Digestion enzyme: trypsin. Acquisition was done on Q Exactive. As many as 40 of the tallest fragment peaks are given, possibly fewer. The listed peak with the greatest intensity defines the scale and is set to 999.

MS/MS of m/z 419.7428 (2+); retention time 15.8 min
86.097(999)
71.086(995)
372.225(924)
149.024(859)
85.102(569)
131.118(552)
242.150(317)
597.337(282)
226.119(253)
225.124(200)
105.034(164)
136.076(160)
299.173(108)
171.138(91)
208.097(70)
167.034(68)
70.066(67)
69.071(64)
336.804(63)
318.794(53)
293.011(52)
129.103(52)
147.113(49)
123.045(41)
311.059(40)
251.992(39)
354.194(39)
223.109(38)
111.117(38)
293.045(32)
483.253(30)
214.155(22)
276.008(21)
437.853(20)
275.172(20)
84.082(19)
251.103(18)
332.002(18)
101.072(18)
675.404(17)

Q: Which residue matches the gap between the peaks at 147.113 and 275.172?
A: The separation is 128.059, consistent with glutamine (Q) at residue mass 128.059.

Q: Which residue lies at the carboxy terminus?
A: K = lysine.

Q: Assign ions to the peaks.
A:
L/I immonium: 86.097
y3: 372.225
b2: 242.150
y5: 597.337
int. QP: 226.119
b2-NH3: 225.124
y5++: 299.173
P immonium: 70.066
y1-H2O: 129.103
y1: 147.113
y4-NH3: 483.253
a2: 214.155
y2: 275.172
K-NH3 immonium: 84.082
Q immonium: 101.072

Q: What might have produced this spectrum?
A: {"LQPQPQK": "85%"}